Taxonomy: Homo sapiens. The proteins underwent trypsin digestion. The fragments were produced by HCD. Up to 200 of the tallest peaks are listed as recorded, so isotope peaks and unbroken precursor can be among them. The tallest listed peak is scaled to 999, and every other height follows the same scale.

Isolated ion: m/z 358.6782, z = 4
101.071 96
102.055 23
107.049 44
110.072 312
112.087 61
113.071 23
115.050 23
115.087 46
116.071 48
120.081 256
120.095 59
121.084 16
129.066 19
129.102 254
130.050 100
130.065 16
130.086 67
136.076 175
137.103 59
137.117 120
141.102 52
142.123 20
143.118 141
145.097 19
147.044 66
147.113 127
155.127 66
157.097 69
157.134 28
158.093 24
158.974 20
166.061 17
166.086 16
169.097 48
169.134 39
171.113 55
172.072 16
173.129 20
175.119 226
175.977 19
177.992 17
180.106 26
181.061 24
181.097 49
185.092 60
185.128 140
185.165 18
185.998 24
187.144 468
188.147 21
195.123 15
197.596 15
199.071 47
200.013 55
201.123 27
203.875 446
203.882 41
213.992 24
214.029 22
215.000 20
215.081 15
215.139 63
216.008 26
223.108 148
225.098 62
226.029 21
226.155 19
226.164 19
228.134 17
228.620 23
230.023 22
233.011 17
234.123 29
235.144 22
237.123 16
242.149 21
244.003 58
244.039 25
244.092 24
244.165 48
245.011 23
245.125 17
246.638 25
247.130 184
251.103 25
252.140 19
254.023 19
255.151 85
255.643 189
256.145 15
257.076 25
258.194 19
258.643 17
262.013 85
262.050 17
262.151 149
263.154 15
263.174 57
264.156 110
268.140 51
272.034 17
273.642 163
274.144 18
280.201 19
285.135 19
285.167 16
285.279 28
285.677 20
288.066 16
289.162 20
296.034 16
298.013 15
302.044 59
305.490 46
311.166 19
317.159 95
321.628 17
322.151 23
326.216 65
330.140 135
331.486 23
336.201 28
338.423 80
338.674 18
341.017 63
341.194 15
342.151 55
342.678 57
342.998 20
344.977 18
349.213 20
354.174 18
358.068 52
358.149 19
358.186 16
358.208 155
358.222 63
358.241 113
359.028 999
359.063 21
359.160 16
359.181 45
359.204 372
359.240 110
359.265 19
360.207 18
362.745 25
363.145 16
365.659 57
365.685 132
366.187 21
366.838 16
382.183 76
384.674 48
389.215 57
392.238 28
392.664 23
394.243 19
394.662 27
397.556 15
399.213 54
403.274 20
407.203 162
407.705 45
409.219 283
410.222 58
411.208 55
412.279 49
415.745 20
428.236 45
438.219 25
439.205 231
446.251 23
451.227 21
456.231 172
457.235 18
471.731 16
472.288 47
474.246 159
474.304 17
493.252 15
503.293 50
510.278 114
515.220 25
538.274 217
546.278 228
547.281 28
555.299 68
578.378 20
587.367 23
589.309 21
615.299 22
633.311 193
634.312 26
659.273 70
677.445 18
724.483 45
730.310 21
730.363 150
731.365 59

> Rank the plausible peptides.
QRNGVM(+15.99)PSHFSR
Match confidence: 0.99
Next best: none

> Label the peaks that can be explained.
a1 = 101.071 | imm. H = 110.072 | imm. R-NH3 = 112.087 | imm. F = 120.081 | imm. F iso1 = 121.084 | y1-NH3 = 158.093 | y1 = 175.119 | b4++ = 228.620 | y2-NH3 = 245.125 | y2 = 262.151 | y2 iso1 = 263.154 | b2-NH3 = 268.140 | y4++ = 273.642 | y4++ iso1 = 274.144 | b2 = 285.167 | y5++ = 317.159 | internal-PSH = 322.151 | precursor-CH4SO++++ = 342.678 | precursor-H2O++++ = 354.174 | y6++ = 365.685 | y6++ iso1 = 366.187 | b3-NH3 = 382.183 | b3 = 399.213 | y7-CH4SO++ = 407.203 | y7-CH4SO++ iso1 = 407.705 | y3 = 409.219 | y3 iso1 = 410.222 | a4 = 428.236 | b4-H2O = 438.219 | y7++ = 439.205 | b4 = 456.231 | b4 iso1 = 457.235 | b5-NH3 = 538.274 | y4 = 546.278 | y4 iso1 = 547.281 | b5 = 555.299 | y5-H2O = 615.299 | y5 = 633.311 | y5 iso1 = 634.312 | y6 = 730.363 | y6 iso1 = 731.365